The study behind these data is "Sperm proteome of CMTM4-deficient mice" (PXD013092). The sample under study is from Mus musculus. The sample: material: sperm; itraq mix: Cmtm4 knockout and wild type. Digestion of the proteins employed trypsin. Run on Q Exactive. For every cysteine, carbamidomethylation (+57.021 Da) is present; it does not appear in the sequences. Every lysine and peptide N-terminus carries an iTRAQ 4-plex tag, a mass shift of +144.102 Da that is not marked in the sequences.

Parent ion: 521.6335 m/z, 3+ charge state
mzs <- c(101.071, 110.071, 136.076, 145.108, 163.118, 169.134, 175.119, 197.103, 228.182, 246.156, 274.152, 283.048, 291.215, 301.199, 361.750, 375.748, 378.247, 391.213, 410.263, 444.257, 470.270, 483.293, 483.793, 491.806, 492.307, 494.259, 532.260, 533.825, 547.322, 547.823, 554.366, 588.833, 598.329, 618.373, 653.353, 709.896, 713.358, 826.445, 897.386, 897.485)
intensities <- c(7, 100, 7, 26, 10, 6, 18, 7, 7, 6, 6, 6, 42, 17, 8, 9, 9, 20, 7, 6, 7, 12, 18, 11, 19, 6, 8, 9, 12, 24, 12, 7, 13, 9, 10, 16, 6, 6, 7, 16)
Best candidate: LEAASLAHRPTPR (confidence 90%)
Formula: C65[13C]3H115N22[15N]O19
Monoisotopic mass: 1561.8811 Da
Precursor mass error: -1.5 ppm
Explained intensity: 35%
Bond coverage: 4 of 12
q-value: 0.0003
Order taken from the database: A3-R9, P10-P12
Fragment ions: 175.119 [y1] | 470.270 [y4] | 588.833 [y11^2] | 653.353 [y12^2] | 547.322 [b9^2] | 598.329 [b5-18] | 110.071 [immonium H] | 145.108 [cleaved tag]